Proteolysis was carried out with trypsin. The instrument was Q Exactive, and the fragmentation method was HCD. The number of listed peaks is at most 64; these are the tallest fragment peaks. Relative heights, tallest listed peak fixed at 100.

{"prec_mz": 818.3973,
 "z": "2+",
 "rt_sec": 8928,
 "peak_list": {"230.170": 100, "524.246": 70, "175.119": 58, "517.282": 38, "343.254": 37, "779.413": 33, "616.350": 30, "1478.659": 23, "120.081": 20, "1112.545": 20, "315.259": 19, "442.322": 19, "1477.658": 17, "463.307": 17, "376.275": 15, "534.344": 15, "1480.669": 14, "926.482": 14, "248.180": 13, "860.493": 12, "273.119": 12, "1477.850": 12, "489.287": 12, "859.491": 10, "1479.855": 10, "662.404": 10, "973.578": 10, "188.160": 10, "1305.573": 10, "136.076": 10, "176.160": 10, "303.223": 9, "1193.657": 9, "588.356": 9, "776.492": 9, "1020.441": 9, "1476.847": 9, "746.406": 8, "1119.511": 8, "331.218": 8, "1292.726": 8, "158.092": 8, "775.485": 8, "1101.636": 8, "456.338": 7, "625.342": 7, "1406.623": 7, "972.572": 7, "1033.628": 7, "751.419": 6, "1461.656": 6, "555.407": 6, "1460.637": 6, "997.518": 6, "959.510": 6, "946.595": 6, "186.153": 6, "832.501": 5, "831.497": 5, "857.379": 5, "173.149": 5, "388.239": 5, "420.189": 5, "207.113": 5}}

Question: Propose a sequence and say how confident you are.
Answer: (+229.16)-TGEVYFADSFDR (99%)

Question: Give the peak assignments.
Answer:
ion	m/z
imm. F	120.081
imm. Y	136.076
y1-NH3	158.092
y1	175.119
intact tag	230.170
y2-NH3	273.119
a1	303.223
b1	331.218
b2	388.239
y3-NH3	420.189
a3	489.287
b3	517.282
y4	524.246
a4	588.356
b4	616.350
a5	751.419
b5	779.413
y7	857.379
b6	926.482
b7	997.518
y8	1020.441
b8	1112.545
y9	1119.511
y11	1305.573

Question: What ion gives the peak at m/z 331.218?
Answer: Ion: b1. m/z: 331.218. Corresponds to the first residue (T), charge 1+.

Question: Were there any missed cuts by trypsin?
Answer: No missed cleavages.

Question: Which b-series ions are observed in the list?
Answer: b1, b2, b3, b4, b5, b6, b7 and b8.